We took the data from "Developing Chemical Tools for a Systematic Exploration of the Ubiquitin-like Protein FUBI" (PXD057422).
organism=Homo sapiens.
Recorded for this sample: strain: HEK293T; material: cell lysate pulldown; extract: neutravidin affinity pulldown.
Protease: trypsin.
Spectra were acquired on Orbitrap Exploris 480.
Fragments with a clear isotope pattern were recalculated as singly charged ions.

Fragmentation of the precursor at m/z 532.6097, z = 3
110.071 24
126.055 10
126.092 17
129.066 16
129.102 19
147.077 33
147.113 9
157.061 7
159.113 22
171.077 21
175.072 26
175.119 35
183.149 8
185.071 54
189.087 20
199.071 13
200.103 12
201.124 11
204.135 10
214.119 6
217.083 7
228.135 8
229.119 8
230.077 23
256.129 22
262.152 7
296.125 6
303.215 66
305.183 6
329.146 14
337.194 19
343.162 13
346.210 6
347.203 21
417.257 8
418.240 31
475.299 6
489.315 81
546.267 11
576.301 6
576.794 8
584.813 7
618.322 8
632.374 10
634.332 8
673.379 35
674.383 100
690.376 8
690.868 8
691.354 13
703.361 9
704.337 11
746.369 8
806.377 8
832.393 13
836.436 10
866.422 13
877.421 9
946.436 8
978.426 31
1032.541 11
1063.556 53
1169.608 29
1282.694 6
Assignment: ESPLHGTQNTIN[Deamidated]KR
Probability: 0.98
Modifications: deamidation on N12; Formula: C66H110N22O24; Monoisotopic mass: 1594.8063 Da; Mass error: +0.6 ppm; Backbone bonds with an ion: 8 of 13; Species: Gallus gallus; Residues the ladder does not order: E1-S2, G6-N9, T10-I11
Annotation:
y1 +R: 175.12
y2 +K: 303.22
y3 +N[Deamidated]: 418.24
y5 +TI: 632.37
y9: 1032.54
y10 +H: 1169.61
y11 +L: 1282.69
y12(2+) +P: 690.38
b2 +ES: 217.08
y10-H2O(2+): 576.30
y10-NH3(2+): 576.79
b2-H2O: 199.07
b3-H2O: 296.13
b5-H2O: 546.27
b7-H2O: 704.34
b8-H2O: 832.39
b9-H2O: 946.44
a2: 189.09
int(PLHGTQ): 634.33
imm. H: 110.07